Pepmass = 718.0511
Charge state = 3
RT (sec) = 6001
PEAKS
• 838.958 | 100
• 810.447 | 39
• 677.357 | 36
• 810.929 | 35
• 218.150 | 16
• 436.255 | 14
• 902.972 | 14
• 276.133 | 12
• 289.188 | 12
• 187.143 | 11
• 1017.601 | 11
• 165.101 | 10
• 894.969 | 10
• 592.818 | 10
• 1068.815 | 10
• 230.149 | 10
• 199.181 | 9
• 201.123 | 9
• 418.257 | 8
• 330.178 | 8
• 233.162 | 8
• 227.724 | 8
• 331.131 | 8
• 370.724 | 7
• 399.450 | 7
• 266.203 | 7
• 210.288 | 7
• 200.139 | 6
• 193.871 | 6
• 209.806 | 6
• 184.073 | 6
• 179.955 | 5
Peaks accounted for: 200.139 y2-18, 201.123 b2, 218.150 y2, 276.133 int(FQ), 289.188 y3, 330.178 b3-18, 436.255 y4, 810.447 y14^2+, 838.958 y15^2+, 902.972 y16^2+
Top candidate: LSFQGPPETLRDYVLFAAK [fairly high, 90%]
Modified residues: none | Molecular formula: C101H154N24O28 | Monoisotopic mass: 2151.1364 Da | Precursor mass error: -2.3 ppm | Matched intensity: 50% | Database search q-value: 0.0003 | Measured neutral mass: 2151.131 Da | Order taken from the database: L1-S2, P6-L15, A18-K19

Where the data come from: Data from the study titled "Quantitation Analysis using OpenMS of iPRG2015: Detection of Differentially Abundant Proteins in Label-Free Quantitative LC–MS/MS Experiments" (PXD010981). This one is from Saccharomyces cerevisiae. Sample conditions: strain: S288c (ATCC 204508); material: tryptic digest of whole cells with spiked-in protein digests; spike-in mixture: sample 1. Digestion was done with trypsin. Fragment spectra were generated by HCD and measured on Q Exactive.